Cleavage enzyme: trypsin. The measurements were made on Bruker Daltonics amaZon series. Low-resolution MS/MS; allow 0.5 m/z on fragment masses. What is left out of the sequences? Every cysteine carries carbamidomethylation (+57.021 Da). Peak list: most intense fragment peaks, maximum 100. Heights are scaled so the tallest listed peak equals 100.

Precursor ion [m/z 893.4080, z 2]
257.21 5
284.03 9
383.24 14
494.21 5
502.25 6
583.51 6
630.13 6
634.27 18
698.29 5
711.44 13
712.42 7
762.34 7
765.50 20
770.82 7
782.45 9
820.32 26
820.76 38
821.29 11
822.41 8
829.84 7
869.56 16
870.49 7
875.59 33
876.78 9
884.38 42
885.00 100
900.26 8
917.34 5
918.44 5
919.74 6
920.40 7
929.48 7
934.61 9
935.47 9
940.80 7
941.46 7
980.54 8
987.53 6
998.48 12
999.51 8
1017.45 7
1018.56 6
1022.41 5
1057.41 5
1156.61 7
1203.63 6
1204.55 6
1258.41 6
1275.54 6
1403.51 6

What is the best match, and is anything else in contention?
MNQQQSAESAGAAEVHK
Est. probability: 99%

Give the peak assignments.
884.38 parent-H2O 2+, 820.76 b16 2+, 765.50 y8-NH3, 869.56 y9, 383.24 y3, 711.44 y7, 998.48 y10, 782.45 y8, 284.03 y2, 999.51 y10 M+1, 980.54 y10-H2O, 870.49 y9 M+1, 770.82 y15 2+, 712.42 y7 M+1, 1156.61 y12, 1203.63 b12, 583.51 y5, 1403.51 b14, 987.53 b9-NH3, 502.25 b4, 1204.55 b12 M+1, 494.21 y4-H2O, 1057.41 b10-H2O, 917.34 b8

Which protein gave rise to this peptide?
Nitrogen-fixing NifU domain protein (dsmv_0021, S7U1P7), residues 1 to 17.

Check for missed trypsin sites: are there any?
Zero missed sites.